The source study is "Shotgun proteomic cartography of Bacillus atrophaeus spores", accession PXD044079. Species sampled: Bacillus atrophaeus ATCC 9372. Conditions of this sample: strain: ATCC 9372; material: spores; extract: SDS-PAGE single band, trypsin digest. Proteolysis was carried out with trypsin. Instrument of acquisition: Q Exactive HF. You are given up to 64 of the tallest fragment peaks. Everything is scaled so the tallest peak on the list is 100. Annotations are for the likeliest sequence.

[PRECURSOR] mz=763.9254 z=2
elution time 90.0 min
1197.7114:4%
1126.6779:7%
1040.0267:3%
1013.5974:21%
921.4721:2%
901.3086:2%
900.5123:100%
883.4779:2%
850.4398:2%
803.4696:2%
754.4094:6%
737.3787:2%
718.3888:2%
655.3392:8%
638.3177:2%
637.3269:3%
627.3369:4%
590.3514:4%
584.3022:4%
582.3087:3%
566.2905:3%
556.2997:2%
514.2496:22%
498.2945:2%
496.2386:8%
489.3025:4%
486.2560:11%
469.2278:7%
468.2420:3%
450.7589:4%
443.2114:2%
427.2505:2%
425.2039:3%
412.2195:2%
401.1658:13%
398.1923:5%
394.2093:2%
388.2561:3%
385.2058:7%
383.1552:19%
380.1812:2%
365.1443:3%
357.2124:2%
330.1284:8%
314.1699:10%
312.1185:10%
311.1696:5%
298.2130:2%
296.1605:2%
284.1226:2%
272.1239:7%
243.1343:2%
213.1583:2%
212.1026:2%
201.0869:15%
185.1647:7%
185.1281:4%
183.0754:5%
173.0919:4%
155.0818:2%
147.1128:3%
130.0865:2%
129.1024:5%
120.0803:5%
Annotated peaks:
m/z 129.1024: y1-H2O
m/z 130.0865: y1-NH3
m/z 147.1128: y1
m/z 173.0919: a2
m/z 183.0754: b2-H2O
m/z 185.1281: AL internal
m/z 201.0869: b2
m/z 212.1026: PN internal
m/z 272.1239: AEA internal
m/z 296.1605: EAL-H2O internal
m/z 298.2130: ALI internal
m/z 311.1696: PNV internal
m/z 312.1185: b3-H2O
m/z 314.1699: EAL internal
m/z 330.1284: b3
m/z 383.1552: b4-H2O
m/z 385.2058: AEAL internal
m/z 388.2561: y4
m/z 401.1658: b4
m/z 412.2195: PNVT internal
m/z 450.7589: y9(2+)
m/z 486.2560: a5
m/z 489.3025: y5
m/z 496.2386: b5-H2O
m/z 498.2945: y10-H2O(2+)
m/z 514.2496: b5
m/z 584.3022: PNVTTA internal
m/z 590.3514: y6
m/z 627.3369: b6
m/z 803.4696: y8
m/z 883.4779: y9-NH3
m/z 900.5123: y9
m/z 1013.5974: y10
m/z 1126.6779: y11
m/z 1197.7114: y12
Ranked matches:
- EAEALIPNVTTAAVK 0.99
Modifications: none | Monoisotopic mass: 1525.8352 Da | Precursor error: +0.7 ppm | Matched intensity: 78% | Backbone bonds with an ion: 10 of 14 | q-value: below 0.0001 | Protein match: D-alanyl-aminopeptidase (BATR1942_04145, A0ABM5LVK0) | Protein's organism: Bacillus atrophaeus | Measured neutral mass: 1525.836 Da | Order not fixed by the main ion series: E1-A2, N8-V9, A12-V14